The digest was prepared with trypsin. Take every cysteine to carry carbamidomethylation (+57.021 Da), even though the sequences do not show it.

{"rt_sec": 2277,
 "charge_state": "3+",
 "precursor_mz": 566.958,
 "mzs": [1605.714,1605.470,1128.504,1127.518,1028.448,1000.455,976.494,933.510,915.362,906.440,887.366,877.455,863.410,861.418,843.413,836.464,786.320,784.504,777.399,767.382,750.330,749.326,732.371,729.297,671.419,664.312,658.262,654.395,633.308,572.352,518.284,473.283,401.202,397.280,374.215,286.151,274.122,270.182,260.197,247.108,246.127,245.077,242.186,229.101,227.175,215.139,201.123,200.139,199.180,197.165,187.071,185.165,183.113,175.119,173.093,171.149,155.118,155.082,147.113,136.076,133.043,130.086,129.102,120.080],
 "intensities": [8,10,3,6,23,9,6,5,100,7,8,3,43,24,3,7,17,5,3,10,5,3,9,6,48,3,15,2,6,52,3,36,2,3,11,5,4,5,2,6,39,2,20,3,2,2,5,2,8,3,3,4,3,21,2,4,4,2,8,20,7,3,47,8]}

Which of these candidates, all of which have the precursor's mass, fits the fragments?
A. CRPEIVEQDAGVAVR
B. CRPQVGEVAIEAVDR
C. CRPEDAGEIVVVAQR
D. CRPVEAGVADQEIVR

Option C: CRPEDAGEIVVVAQR. b and y ion matches: 3 for A, 1 for B, 12 for C and 1 for D.

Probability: 99%
Peak assignments: {"133.043": "a1", "175.119": "y1", "187.071": "internal DA", "245.077": "internal ED", "270.182": "internal VVA", "286.151": "y2-NH3", "374.215": "y3", "473.283": "y4", "572.352": "y5", "654.395": "y6-NH3", "658.262": "b5", "671.419": "y6", "729.297": "b6", "784.504": "y7", "786.320": "b7", "887.366": "a8", "915.362": "b8", "1000.455": "a9", "1028.448": "b9", "1127.518": "b10"}